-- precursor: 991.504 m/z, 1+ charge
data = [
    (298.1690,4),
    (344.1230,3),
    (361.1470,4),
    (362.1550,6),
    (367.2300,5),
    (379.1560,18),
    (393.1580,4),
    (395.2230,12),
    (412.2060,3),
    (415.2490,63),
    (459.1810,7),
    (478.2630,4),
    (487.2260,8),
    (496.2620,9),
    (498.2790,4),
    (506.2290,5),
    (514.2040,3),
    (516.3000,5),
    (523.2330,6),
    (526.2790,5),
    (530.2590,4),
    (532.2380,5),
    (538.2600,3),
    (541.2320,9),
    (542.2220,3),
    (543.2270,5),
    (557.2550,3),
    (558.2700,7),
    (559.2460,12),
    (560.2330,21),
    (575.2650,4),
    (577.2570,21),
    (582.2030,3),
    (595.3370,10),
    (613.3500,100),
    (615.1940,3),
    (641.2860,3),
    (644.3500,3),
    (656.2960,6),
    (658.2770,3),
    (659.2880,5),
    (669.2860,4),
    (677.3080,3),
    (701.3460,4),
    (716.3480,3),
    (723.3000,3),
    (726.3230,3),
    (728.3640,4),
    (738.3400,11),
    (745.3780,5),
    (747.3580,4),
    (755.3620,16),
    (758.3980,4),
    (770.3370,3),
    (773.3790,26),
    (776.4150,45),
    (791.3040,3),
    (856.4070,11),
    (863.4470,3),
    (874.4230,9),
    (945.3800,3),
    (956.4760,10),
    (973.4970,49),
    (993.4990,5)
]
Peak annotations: internal-TPV (298.1690), b(3) (379.1560), internal-PTPV (395.2230), y(4) (415.2490), b(4)-17 (459.1810), y(5)-18 (498.2790), y(5) (516.3000), b(5)-18 (559.2460), b(5)-17 (560.2330), b(5) (577.2570), y(6)-18 (595.3370), y(6) (613.3500), b(6)-18 (656.2960), a(7) (745.3780), b(7)-18 (755.3620), y(7)-18 (758.3980), b(7) (773.3790), y(7) (776.4150), b(8)-18 (856.4070), y(8) (863.4470), b(8) (874.4230), precursor-18 (973.4970)
Candidate peptides: {"QSYPTPVTV": 0.99}
Monoisotopic mass: 990.5022 Da; Share of listed intensity explained: 70%; Bonds covered: 7 of 8; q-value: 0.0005; Organism: Homo sapiens; Neutral mass: 990.497 Da

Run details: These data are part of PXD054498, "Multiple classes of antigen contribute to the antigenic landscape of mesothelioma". The sample derives from Homo sapiens. Sample details: material: pleural effusion cells; clinical group: epithelioid malignant pleural mesothelioma; extract: HLA class I peptides (W6/32 immunoprecipitation). The peptides went into the measurement without being digested by a protease. The experiment used Bruker Daltonics timsTOF series as its mass spectrometer.